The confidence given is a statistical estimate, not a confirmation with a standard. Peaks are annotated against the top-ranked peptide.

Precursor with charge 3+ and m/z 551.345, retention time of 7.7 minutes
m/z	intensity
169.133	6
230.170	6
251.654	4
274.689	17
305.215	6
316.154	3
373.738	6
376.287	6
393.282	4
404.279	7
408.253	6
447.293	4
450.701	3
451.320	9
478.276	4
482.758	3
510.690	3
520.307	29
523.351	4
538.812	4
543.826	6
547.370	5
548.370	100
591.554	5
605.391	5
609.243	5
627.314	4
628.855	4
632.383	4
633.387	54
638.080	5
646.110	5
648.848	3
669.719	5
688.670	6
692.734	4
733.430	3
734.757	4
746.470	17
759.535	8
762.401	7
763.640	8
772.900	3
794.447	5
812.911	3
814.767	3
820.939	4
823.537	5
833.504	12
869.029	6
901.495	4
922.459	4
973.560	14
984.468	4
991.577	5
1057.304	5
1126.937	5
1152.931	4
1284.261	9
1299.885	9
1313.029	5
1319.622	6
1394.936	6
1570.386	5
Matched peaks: 274.689 (y2^2) | 305.215 (intact tag) | 451.320 (y1) | 520.307 (b2) | 548.370 (y2) | 605.391 (a3) | 633.387 (b3) | 746.470 (b4) | 833.504 (b5) | 973.560 (b7-18) | 991.577 (b7)
Assignment: (tmtpro)-SQILSGTLPK(tmtpro) - 65% or (tmtpro)-SQLLSGTLPK(tmtpro) - 35%
Mass alone cannot separate the I and L versions.

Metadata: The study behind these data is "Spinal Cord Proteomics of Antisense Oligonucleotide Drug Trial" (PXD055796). The material is from Homo sapiens. Sample conditions: run type: fraction series; material: spinal cord tissue; extract: high-pH reversed-phase peptide fraction; fraction: 23. The protease used was trypsin. MS instrument: Orbitrap Astral | fragmentation: HCD.